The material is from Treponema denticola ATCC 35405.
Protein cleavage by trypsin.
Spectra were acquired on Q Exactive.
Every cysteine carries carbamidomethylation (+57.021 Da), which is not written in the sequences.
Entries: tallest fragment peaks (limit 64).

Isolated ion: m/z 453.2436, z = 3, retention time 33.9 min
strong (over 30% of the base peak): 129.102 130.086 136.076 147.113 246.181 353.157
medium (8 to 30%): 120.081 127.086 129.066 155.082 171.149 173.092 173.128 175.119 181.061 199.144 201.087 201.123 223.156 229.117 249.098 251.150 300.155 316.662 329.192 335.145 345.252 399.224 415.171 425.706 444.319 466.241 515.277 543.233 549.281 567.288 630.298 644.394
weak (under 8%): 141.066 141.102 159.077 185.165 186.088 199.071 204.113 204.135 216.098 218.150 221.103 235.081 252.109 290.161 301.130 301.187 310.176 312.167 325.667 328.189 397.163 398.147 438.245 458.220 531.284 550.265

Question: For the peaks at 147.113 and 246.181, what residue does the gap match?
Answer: Gap: 99.068 | Match: valine (V) | Residue mass: 99.068

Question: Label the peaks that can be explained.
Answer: y1 +K at 147.113, y2 +V at 246.181, y3 +V at 345.252, y3++ at 173.128, y4 +V at 444.319, y6 +AE at 644.394, b2 +SQ at 216.098, b3 +H at 353.157, b4 +I at 466.241, b5 +T at 567.288, y1-H2O at 129.102, y1-NH3 at 130.086, b2-NH3 at 199.071, b3-H2O at 335.145, b5-H2O at 549.281, b5-NH3 at 550.265, a4 at 438.245, int AEV at 300.155, int EVV-H2O at 310.176, int EVV at 328.189, int AEVV at 399.224

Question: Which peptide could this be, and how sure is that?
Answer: SQHITM(+15.99)AEVVVK
Confidence: 99%

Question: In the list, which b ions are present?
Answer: b2, b3, b4 and b5.

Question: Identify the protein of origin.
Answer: methylaspartate ammonia-lyase (TDE_2235, Q73KI3), residues 145 to 156.

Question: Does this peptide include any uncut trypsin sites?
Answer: None present.

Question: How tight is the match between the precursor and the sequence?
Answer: The calculated m/z is 453.2430, so the error is +1.3 ppm.